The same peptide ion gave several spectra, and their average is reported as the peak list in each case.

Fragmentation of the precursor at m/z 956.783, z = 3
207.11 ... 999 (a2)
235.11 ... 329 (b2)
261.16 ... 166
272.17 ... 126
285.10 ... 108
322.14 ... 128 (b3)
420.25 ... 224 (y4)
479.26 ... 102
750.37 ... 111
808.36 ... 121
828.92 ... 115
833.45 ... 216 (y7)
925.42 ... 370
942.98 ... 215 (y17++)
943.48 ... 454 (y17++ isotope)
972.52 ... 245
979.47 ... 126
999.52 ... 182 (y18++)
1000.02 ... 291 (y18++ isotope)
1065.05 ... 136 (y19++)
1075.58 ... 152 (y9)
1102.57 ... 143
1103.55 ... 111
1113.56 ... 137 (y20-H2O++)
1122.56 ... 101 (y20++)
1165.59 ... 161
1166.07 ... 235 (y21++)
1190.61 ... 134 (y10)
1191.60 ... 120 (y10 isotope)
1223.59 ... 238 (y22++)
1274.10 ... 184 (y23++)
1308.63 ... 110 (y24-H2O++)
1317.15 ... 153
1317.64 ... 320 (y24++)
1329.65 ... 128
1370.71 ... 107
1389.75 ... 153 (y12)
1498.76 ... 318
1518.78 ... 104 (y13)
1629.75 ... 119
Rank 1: AYSTDSN[Deamidated]MLGATHEAKDLEYLHSSVK, 0.99
Mods: deamidation on N7
Monoisotopic mass: 2867.3284 Da

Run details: Organism(s): Escherichia coli. The data were collected using HCD fragmentation.